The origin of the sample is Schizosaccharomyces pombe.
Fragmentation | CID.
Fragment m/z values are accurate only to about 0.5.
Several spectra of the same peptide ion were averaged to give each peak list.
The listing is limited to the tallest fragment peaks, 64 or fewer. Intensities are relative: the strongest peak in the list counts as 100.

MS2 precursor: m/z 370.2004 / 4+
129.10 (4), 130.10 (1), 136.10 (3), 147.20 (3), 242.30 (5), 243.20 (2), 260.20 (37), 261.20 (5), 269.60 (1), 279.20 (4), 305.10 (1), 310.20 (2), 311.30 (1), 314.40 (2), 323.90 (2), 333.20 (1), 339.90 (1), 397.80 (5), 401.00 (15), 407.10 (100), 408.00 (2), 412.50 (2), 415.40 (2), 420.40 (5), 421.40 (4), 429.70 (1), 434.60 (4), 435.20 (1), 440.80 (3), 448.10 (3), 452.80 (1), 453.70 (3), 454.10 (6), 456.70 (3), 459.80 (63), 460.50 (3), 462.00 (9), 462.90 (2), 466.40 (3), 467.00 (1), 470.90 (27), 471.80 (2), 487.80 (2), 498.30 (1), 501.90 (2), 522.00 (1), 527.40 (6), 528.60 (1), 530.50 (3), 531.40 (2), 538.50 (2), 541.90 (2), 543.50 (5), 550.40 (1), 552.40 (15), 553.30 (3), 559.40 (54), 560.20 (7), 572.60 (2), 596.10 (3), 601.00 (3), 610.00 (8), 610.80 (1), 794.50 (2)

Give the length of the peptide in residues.
Residue count: 12.

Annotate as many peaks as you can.
147.20,y1
260.20,y2
527.40,y8(2+)
596.10,y9(2+)
459.80,y11(3+)
470.90,b8(2+)
552.40,b9(2+)
610.00,b10(2+)
129.10,y1-H2O
462.00,b8-H2O(2+)
401.00,b10-H2O(3+)
407.10,b10(3+) or b4-H2O
136.10,imm(Y)

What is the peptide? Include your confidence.
TGEHFRLVYDIK - 0.99

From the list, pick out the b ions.
b8, b9 and b10.